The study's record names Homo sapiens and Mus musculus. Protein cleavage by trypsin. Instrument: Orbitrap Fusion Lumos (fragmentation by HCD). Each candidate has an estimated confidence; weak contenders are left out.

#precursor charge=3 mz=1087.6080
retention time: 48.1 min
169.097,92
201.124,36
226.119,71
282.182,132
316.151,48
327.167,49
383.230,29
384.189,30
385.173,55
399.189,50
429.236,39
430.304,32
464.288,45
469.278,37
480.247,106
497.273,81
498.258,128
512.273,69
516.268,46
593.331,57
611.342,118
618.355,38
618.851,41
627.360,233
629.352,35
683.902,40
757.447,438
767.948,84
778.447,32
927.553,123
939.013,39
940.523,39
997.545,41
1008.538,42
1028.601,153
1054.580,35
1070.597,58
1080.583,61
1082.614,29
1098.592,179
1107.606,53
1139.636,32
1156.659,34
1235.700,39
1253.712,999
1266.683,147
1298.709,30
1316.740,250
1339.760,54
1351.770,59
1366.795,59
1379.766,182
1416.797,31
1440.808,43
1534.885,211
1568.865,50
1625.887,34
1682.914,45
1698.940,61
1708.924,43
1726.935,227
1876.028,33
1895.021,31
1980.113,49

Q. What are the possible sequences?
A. ISVESIPSLRGSITQGTPALPQTGIPTEALVK (0.99)

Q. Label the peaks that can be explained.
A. 169.097 internal-PA, 201.124 b2+, 226.119 internal-PQ, 282.182 b3-H2O+, 316.151 internal-SVE, 327.167 internal-PQT, 383.230 internal-TPAL, 384.189 internal-QGTP, 399.189 internal-PTEA, 429.236 b4+, 430.304 y4+, 497.273 internal-PQTGI, 498.258 b5-H2O+, 512.273 internal-PTEAL, 516.268 b5+, 611.342 b6-H2O+, 618.355 y12-H2O++, 618.851 y12-NH3++, 627.360 y12++, 629.352 b6+, 683.902 y13++, 757.447 y7+, 767.948 y15++, 927.553 y9+, 939.013 b19-H2O++, 1028.601 y10+, 1082.614 b10+, 1139.636 b11+, 1156.659 y11+, 1235.700 y12-H2O+, 1253.712 y12+, 1316.740 y26++, 1339.760 b13+, 1366.795 y13+, 1416.797 y28++, 1440.808 b14+, 1534.885 y15+, 1568.865 b15+, 1625.887 b16+, 1698.940 a17+, 1708.924 b17-H2O+, 1726.935 b17+, 1895.021 b19+